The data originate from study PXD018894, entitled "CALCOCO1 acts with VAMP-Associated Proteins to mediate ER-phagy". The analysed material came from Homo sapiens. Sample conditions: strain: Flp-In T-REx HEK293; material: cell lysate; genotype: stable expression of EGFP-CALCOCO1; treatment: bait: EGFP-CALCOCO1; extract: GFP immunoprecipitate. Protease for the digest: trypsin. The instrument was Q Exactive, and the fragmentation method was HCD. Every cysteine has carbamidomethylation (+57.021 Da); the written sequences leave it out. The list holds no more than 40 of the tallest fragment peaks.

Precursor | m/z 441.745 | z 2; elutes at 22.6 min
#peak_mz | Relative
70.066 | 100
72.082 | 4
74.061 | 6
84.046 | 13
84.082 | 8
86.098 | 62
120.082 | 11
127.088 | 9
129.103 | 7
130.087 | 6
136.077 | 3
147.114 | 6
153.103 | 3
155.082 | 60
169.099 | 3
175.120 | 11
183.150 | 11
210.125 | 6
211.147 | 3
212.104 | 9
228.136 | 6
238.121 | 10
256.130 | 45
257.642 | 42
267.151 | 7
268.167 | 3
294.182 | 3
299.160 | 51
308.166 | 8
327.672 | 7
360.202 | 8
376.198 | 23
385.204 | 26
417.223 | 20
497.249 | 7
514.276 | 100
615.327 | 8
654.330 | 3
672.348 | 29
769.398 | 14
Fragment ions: 70.066 [Imm-P], 74.061 [Imm-T], 86.098 [Imm-L/I], 127.088 [int. PG-CO], 155.082 [int. PG], 175.120 [y(1)], 183.150 [a(2)], 211.147 [b(2)], 238.121 [int. PGT-H2O], 256.130 [int. PGT], 257.642 [y(6)^2], 268.167 [b(3)], 299.160 [y(7)-H2O^2], 308.166 [y(7)^2], 327.672 [y(8)-H2O^2], 360.202 [y(4)], 376.198 [y(9)-H2O^2], 385.204 [y(9)^2], 417.223 [y(5)], 497.249 [y(6)-NH3], 514.276 [y(6)], 615.327 [y(7)], 654.330 [y(8)-H2O], 672.348 [y(8)], 769.398 [y(9)]
Call: IPGTPGAGGR
Confidence in the match: high
Calculated monoisotopic mass: 881.4719 Da; Matched intensity: 88%; Bonds covered: 7 of 9; Protein: Transcription initiation factor TFIID subunit 12 (TAF12, Q16514); Position in protein: 40-49